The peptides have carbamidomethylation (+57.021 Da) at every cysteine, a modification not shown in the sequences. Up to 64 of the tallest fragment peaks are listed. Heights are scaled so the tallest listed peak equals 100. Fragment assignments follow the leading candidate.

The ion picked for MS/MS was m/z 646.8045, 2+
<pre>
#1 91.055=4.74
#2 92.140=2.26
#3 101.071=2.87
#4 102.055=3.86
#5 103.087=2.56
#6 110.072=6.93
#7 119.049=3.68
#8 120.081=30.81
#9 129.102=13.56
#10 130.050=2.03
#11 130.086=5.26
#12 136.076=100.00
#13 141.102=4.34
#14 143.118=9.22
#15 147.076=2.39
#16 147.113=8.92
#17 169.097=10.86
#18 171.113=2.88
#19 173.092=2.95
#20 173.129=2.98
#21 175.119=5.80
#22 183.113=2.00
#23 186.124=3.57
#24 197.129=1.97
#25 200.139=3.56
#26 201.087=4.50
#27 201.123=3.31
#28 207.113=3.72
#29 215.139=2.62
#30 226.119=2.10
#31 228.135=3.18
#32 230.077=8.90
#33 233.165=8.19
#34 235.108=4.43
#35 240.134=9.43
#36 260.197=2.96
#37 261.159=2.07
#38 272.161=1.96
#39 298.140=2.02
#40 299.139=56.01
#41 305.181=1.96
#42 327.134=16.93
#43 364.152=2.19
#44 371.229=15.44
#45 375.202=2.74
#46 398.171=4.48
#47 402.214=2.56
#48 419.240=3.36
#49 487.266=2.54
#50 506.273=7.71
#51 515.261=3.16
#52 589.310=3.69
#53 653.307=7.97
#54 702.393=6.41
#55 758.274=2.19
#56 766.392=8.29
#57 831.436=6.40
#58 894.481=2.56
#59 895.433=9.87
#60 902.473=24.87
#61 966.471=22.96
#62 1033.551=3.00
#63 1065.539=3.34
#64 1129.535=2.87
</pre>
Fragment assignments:
175.119  y1
419.240  y3
506.273  y4
653.307  y5
766.392  y6
895.433  y7
966.471  y8
1129.535  y9
327.134  b2
398.171  b3
402.214  y3-NH3
589.310  y5-CH4SO
702.393  y6-CH4SO
831.436  y7-CH4SO
902.473  y8-CH4SO
1065.539  y9-CH4SO
299.139  a2
173.092  AE-CO internal
201.087  AE internal
207.113  YA-CO internal
235.108  YA internal
364.152  YAE internal
102.055  imm(E)
120.081  imm(F)
136.076  imm(Y)
Suggested sequence: YYAEIM[Oxidation]SPFR
Estimated confidence: 0.99
Modifications: oxidation on M6 | Chemical formula: C60H85N13O17S | Theoretical neutral mass: 1291.5907 Da | Precursor mass error: +2.9 ppm | Explained intensity: 66% | From protein: Nitric oxide reductase (Type A flavoprotein FprA) (FMNprotein fprA) (Flavoprotein A) (COPRO5265_0164, B5Y6Y8) | Protein positions: 189-198 | Taxon: Coprothermobacter proteolyticus | Observed mass: 1291.594 Da | Order taken from the database: P8-F9

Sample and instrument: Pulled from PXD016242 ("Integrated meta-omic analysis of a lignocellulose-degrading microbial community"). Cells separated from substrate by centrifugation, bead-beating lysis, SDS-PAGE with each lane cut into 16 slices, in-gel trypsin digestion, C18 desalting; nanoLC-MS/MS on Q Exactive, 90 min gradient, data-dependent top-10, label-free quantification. Experimental condition: organism: SEM1b microbial consortium (Ruminiclostridium thermocellum, Coprothermobacter proteolyticus, Methanothermobacter thermautotrophicus and others); material: cells from culture; medium: spruce cellulose medium; time: 38 h. Cleaved with trypsin. Acquired on Q Exactive with HCD.